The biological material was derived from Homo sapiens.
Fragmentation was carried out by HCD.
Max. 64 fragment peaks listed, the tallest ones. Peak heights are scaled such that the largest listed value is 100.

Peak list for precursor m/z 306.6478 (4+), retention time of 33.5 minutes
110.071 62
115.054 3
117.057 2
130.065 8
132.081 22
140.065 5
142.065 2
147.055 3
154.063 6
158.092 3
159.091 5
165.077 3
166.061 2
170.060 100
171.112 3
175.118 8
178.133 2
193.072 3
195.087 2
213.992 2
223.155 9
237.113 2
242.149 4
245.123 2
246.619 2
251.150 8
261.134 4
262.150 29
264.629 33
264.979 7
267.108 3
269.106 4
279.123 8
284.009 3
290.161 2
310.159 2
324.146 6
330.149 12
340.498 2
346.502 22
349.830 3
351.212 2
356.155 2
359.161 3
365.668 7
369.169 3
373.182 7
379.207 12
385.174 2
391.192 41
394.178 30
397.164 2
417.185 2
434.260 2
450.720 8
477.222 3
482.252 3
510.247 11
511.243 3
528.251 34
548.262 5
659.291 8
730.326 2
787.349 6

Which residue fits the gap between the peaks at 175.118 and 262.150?
The gap amounts to 87.032; the matching residue is serine (S) at residue mass 87.032.

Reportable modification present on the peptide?
None.

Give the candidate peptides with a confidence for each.
WHLGAMHESR
Est. probability: 0.99

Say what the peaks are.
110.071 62 Imm-H
115.054 3 ?
117.057 2 ?
130.065 8 ?
132.081 22 ?
140.065 5 ?
142.065 2 ?
147.055 3 ?
154.063 6 ?
158.092 3 y1-NH3
159.091 5 Imm-W
165.077 3 ?
166.061 2 ?
170.060 100 ?
171.112 3 int. LG
175.118 8 y1
178.133 2 ?
193.072 3 ?
195.087 2 ?
213.992 2 ?
223.155 9 int. HL-CO
237.113 2 ?
242.149 4 int. LGA
245.123 2 y2-NH3
246.619 2 ?
251.150 8 int. HL
261.134 4 ?
262.150 29 y2
264.629 33 y4++
264.979 7 ?
267.108 3 int. HE
269.106 4 int. MH
279.123 8 ?
284.009 3 ?
290.161 2 ?
310.159 2 ?
324.146 6 b2
330.149 12 y5++
340.498 2 ?
346.502 22 y9+++
349.830 3 ?
351.212 2 ?
356.155 2 ?
359.161 3 ?
365.668 7 y6++
369.169 3 ?
373.182 7 y3-H2O
379.207 12 int. HLGA
385.174 2 y7-H2O++
391.192 41 y3
394.178 30 y7++
397.164 2 int. GAMH
417.185 2 ?
434.260 2 ?
450.720 8 y8++
477.222 3 ?
482.252 3 ?
510.247 11 ?
511.243 3 ?
528.251 34 y4
548.262 5 ?
659.291 8 y5
730.326 2 y6
787.349 6 y7

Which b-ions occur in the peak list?
b2.

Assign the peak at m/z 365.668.
m/z 365.668 is assigned as y6++, that is, the last 6 residues (AMHESR), charge 2+.

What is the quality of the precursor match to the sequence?
We calculate m/z 306.6489, so the error is -3.6 ppm.